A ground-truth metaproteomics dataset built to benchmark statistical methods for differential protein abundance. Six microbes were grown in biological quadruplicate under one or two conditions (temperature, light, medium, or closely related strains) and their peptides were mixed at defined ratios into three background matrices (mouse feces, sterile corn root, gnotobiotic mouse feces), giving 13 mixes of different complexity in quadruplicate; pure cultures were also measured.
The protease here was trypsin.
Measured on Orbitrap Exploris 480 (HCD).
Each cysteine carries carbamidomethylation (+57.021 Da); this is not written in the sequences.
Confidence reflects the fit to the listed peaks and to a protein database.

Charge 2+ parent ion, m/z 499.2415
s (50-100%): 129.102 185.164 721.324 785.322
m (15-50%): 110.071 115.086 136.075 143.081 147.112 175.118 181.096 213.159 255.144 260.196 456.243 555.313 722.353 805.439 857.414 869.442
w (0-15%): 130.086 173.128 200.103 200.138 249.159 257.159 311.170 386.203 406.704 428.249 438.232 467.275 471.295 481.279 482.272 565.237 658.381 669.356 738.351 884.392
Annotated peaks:
- y_1, 175.118
- y_4, 565.237
- y_6, 785.322
- y_7, 884.392
- b_2, 213.159
- y_6-CH4SO, 721.324
- a_2, 185.164
- imm. Y, 136.075
Peptide matches:
- LVGYM[+15.9949]QDR - 99%
Mods: oxidation on M5
Molecular formula: C42H68N12O14S
Explained intensity: 36%
Bond coverage: 4 of 7
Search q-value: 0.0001
Residues the ladder does not order: G3-Y4, M5-D7